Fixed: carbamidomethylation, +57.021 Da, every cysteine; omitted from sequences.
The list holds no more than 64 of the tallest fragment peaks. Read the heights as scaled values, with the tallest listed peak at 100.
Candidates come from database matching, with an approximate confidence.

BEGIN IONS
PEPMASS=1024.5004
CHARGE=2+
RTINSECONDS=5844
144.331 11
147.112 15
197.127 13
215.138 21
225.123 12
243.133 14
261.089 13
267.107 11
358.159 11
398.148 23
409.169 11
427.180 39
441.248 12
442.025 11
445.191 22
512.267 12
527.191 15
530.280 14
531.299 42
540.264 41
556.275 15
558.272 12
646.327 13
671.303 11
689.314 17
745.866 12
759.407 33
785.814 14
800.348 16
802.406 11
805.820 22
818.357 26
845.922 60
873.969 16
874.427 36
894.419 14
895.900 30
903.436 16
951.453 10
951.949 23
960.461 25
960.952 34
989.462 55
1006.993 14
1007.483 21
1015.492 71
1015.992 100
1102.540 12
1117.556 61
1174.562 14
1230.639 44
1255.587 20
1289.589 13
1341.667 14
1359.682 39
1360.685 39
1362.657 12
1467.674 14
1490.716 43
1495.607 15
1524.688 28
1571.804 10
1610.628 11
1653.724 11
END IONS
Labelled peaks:
- 147.11: y1 +K
- 531.30: y4 +RNN
- 646.33: y5 +D
- 759.41: y6 +L
- 874.43: y7 +D
- 989.46: y8 +D
- 1117.56: y9 +K
- 1230.64: y10 +I
- 1359.68: y11 +E
- 1490.72: y12 +M
- 745.87: y12(2+)
- 802.41: y13(2+) +L
- 845.92: y14(2+) +S
- 903.44: y15(2+) +D
- 243.13: b2 +EL
- 358.16: b3 +D
- 445.19: b4 +S
- 558.27: b5 +L
- 689.31: b6 +M
- 818.36: b7 +E
- 1174.56: b10 +IKD
- 1289.59: b11 +D
- 894.42: b15(2+)
- 951.45: b16(2+) +N
- 1341.67: y11-18
- 225.12: b2-18
- 427.18: b4-18
- 540.26: b5-18
- 671.30: b6-18
- 800.35: b7-18
- 215.14: a2
- 530.28: a5
- 1015.49: parent-18(2+)
- 1015.99: parent-17(2+)
- 261.09: int. ME
- 951.95: b16(2+) M+1
- 1360.69: y11 M+1
Candidates, best first:
  ELDSLMEIKDDLDRNNK, probability 99%
Formula: C84H142N24O33S
Theoretical neutral mass: 2046.9892 Da
Mass error: -1.4 ppm
Matched intensity: 70%
Bonds covered: 14 of 16
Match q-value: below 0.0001
Protein match: Myosin-9 (MYH9, A0A671YF00)
Position in protein: 1496-1512
Observed mass: 2046.986 Da

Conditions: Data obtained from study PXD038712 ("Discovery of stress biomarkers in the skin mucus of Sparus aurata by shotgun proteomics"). Organism of origin: Sparus aurata. Sample conditions: material: skin mucus; treatment: hypoxia. Digestion protease: trypsin. Instrument used: Q Exactive.